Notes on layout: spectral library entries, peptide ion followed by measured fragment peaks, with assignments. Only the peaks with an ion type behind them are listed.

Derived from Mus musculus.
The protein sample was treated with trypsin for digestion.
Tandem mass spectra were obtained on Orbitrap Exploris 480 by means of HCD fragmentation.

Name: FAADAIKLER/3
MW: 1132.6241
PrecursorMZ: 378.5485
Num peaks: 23
120.081 100 immonium F
143.082 7 int(AA)
159.076 3 int(AD-CO)
175.119 7 y1
187.072 5 int(AD)
191.118 15 a2
219.114 5 b2
258.109 15 int(AAD)
273.173 3 y4²⁺
304.163 3 y2
329.145 7 int(AADA)
329.717 2 y5²⁺
365.232 7 y6²⁺
417.246 12 y3
422.749 10 y7²⁺
458.268 13 y8²⁺
493.783 15 y9²⁺
528.312 2 y4-NH3
545.340 33 y4
658.423 11 y5
729.464 8 y6
844.484 14 y7
915.526 2 y8
Probability: 0.99

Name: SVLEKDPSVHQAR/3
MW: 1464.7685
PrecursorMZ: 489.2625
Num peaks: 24
159.113 100 a2
175.119 15 y1
187.108 29 b2
240.133 8 int(EK-H2O)
246.158 11 y2
256.141 17 y4²⁺
258.147 8 int(EK)
373.175 15 int(EKD)
374.213 17 y3
397.717 60 y7²⁺
455.232 12 y8²⁺
486.253 24 int(LEKD)
511.272 47 y4
519.281 18 y9²⁺
574.793 12 y10-H2O²⁺
575.285 9 y10-NH3²⁺
583.798 10 y10²⁺
584.298 12 y10²⁺ isotope
610.344 14 y5
640.350 11 y11²⁺
672.361 15 b6
697.372 23 y6
794.427 93 y7
909.462 22 y8
Probability: 0.99

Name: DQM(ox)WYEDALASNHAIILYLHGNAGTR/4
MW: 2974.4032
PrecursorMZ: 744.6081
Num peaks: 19
244.092 83 b2
327.130 22 b3-CH4SO
356.678 47 y7²⁺
391.129 58 b3
479.179 37 int(YEDA)
494.754 19 y9²⁺
575.293 100 y6
800.421 19 y22³⁺
825.443 43 y8
868.954 27 y16²⁺
904.488 83 y17²⁺
961.025 25 y18²⁺
961.535 37 y18²⁺ isotope
988.495 46 y9
1101.574 46 y10
1118.583 26 y21²⁺
1200.122 24 y22²⁺
1214.662 38 y11
1327.752 30 y12
Probability: 0.99

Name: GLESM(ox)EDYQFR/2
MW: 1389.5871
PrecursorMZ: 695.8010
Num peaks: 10
171.113 44 b2
175.119 42 y1
322.189 20 y2
450.243 27 y3
613.306 97 y4
728.339 55 y5
839.375 31 y6-H2O
857.376 100 y6
940.418 29 y7-CH4SO
1027.446 81 y8-CH4SO
Probability: 0.99